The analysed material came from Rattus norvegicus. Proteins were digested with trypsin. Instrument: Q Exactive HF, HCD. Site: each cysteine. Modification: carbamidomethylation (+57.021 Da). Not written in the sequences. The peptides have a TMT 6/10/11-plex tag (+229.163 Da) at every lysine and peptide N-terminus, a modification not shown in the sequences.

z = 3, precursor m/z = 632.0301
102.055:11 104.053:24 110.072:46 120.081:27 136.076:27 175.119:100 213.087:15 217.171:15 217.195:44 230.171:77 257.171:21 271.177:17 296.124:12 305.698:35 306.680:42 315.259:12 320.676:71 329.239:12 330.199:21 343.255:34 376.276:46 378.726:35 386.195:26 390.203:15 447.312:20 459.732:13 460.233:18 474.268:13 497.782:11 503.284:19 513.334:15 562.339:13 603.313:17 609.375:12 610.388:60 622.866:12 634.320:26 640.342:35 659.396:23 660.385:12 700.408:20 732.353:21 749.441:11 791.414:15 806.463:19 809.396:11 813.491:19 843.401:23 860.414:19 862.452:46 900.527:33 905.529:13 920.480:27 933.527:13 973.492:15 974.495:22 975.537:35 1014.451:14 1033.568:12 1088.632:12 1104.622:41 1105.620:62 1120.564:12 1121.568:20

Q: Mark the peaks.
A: 376.276: y1 +K, 513.334: y2 +H, 257.171: y2++, 610.388: y3 +P, 305.698: y3++, 497.782: y7++, 343.255: b1 +L, 700.408: b4 +LDE, 813.491: b5 +L, 900.527: b6 +S, 315.259: a1, 102.055: E immonium, 110.072: H immonium, 230.171: tag ion

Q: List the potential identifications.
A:
#1 LLDELSPDTAPHK - 0.99
Probably mixed in: CLHMFLQEEAIDR [z=3] - 175.119: y1, 474.268: y4, 503.284: b2, 603.313: y5, 640.342: b3, 732.353: y6, 860.414: y7, 973.492: y8, 1120.564: y9